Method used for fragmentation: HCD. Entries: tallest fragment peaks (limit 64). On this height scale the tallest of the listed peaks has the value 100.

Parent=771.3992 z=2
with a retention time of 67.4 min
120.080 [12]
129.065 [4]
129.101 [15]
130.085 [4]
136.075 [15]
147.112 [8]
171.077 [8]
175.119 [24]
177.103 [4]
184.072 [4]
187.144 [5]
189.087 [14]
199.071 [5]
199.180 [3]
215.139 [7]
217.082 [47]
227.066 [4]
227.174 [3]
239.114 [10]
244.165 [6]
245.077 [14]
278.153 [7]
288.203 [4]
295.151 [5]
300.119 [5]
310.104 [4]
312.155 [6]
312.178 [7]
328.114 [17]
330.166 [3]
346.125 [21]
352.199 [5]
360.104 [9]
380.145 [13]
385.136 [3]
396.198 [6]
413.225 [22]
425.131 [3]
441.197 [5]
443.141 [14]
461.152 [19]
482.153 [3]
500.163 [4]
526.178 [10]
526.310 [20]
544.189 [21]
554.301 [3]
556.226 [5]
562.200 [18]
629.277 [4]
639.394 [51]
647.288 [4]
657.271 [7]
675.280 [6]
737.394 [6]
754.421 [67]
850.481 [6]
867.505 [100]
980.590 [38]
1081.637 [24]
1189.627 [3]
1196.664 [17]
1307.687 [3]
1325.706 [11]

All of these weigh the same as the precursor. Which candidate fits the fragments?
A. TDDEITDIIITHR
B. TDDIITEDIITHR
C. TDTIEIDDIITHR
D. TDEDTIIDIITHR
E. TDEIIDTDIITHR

Pick D, TDEDTIIDIITHR. b and y ions that find a matching peak: 11 for A, 8 for B, 8 for C, 16 for D and 10 for E.

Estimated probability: 99%
Assigned peaks: 175.12: y1, 187.14: internal TI-CO, 189.09: a2, 199.07: b2-H2O, 199.18: internal II-CO, 215.14: internal TI, 217.08: b2, 227.07: internal DE-H2O, 227.17: internal II, 239.11: internal TH, 245.08: internal DE, 295.15: y2-NH3, 312.16: internal DTI-H2O, 312.18: y2, 328.11: b3-H2O, 330.17: internal DTI, 346.13: b3, 352.20: internal ITH, 360.10: internal DED, 396.20: y3-NH3, 413.23: y3, 443.14: b4-H2O, 461.15: b4, 526.31: y4, 544.19: b5-H2O, 562.20: b5, 639.39: y5, 647.29: a6, 657.27: b6-H2O, 675.28: b6, 737.39: y6-NH3, 754.42: y6, 850.48: y7-NH3, 867.51: y7, 980.59: y8, 1081.64: y9, 1196.66: y10, 1307.69: y11-H2O, 1325.71: y11